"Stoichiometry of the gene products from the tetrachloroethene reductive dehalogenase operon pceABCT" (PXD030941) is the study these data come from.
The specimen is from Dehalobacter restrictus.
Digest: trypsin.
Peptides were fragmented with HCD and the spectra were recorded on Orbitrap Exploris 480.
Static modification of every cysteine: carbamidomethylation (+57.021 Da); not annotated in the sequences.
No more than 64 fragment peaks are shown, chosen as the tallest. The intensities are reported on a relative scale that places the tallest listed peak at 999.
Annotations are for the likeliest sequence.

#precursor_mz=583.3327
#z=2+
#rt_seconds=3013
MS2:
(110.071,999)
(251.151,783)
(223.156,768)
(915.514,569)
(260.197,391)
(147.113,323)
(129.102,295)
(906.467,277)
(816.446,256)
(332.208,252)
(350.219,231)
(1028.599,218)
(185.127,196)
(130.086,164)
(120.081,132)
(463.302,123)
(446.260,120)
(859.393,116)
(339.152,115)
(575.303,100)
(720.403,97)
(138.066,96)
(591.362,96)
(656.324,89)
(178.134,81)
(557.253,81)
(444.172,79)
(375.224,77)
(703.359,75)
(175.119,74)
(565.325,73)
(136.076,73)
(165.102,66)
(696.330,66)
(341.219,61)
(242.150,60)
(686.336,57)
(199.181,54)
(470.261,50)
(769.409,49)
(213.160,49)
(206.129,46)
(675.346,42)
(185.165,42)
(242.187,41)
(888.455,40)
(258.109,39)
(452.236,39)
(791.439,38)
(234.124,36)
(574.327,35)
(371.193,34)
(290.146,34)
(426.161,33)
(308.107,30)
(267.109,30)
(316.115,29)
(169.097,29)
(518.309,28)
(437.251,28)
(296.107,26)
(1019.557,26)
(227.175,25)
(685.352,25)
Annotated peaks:
110.071 → immonium H
129.102 → y1-H2O
130.086 → y1-NH3
147.113 → y1
185.165 → int(LV-CO)
213.160 → int(LV)
223.156 → a2
242.150 → int(LQ)
242.187 → y2-H2O
251.151 → b2
258.109 → int(QE)
260.197 → y2
316.115 → int(EAD)
332.208 → b3-H2O
341.219 → int(VLQ)
350.219 → b3
371.193 → int(LQE)
375.224 → y3
444.172 → int(QEAD)
446.260 → y4
463.302 → b4
470.261 → int(VLQE)
574.327 → precursor-H2O++
575.303 → y5
591.362 → b5
685.352 → y6-H2O
686.336 → y6-NH3
703.359 → y6
720.403 → b6
791.439 → b7
816.446 → y7
888.455 → b8-H2O
906.467 → b8
915.514 → y8
1019.557 → b9
1028.599 → y9
Possible sequences: {"HLVLQEADLK": 0.99}
Modified residues: none | Monoisotopic mass: 1164.6503 Da | Precursor mass error: +0.5 ppm | Matched intensity: 79% | Bonds covered: 9 of 9 | From protein: TIM barrel protein (GQ588_05745, A0A857DIL8) | Position in protein: 228-237 | Precursor neutral mass: 1164.651 Da